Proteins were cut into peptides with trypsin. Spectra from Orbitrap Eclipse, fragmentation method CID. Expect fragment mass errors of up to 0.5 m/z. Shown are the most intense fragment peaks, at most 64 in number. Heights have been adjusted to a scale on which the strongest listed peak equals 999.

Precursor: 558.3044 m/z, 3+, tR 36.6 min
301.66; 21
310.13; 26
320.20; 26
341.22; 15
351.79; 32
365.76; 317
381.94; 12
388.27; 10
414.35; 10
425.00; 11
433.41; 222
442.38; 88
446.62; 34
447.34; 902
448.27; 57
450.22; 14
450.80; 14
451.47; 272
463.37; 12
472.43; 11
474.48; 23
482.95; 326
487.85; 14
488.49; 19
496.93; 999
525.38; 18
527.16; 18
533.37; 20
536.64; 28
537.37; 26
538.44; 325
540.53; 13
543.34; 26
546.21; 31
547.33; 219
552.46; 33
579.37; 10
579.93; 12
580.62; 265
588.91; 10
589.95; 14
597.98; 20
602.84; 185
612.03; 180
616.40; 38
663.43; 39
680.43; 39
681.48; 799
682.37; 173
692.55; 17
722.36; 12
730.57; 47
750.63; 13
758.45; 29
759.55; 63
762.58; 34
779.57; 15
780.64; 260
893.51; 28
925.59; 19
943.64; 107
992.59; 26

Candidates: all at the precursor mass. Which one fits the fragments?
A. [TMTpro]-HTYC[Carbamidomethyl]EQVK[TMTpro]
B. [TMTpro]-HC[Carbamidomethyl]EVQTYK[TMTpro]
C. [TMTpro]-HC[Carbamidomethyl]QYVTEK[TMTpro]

Pick C, [TMTpro]-HC[Carbamidomethyl]QYVTEK[TMTpro]. Compare the matched b and y ions: 6 for A, 7 for B and 19 for C.

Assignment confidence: confident, 99%
Fragment matches:
m/z 365.76: b3^2
m/z 433.41: y1-18
m/z 442.38: b1
m/z 447.34: b4^2
m/z 451.47: y1
m/z 496.93: b5^2
m/z 536.64: y6^2
m/z 538.44: b6-18^2
m/z 547.33: b6^2
m/z 552.46: prec-18^3
m/z 580.62: y2
m/z 602.84: b7-18^2
m/z 612.03: b7^2
m/z 616.40: y7^2
m/z 681.48: y3
m/z 682.37: y3+i
m/z 730.57: b3
m/z 762.58: y4-18
m/z 780.64: y4
m/z 893.51: b4
m/z 943.64: y5
m/z 992.59: b5